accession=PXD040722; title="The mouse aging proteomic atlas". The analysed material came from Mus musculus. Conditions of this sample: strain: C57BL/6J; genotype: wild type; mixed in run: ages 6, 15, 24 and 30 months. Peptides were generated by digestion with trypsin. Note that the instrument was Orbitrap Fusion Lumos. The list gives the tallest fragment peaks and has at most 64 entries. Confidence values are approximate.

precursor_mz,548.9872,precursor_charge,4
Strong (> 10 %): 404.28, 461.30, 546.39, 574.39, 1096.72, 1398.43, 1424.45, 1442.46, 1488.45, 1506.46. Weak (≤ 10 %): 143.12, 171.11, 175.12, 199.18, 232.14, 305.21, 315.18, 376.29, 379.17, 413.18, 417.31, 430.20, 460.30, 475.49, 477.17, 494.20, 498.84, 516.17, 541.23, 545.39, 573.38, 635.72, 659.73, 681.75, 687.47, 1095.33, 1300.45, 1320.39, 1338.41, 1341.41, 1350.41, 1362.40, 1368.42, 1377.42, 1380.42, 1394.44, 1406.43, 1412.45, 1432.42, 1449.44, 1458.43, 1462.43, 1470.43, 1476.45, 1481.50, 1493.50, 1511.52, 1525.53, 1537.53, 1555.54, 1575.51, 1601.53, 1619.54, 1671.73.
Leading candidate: [TMTpro]-VGLIGSC[Methylthio]TNSSYEDM[Oxidation]GR + a calcium ion in place of two protons (+37.947 Da) (site open)
Reliability: toss-up, 40%
Peak assignments: 143.12 -> internal GL-CO | 171.11 -> internal GL | 175.12 -> y1 | 232.14 -> y2 | 305.21 -> tag ion | 315.18 -> y3-CH4SO | 376.29 -> a1 | 379.17 -> y3 | 404.28 -> b1 | 430.20 -> y4-CH4SO | 461.30 -> b2 | 477.17 -> y4-NH3 | 494.20 -> y4 | 546.39 -> a3 | 574.39 -> b3 | 687.47 -> b4 | 1095.33 -> y9-NH3 | 1362.40 -> y11 | 1432.42 -> y12-NH3 | 1442.46 -> y13-CH4SO | 1449.44 -> y12 | 1488.45 -> y13-H2O | 1506.46 -> y13 | 1555.54 -> y14-CH4SO | 1601.53 -> y14-H2O | 1619.54 -> y14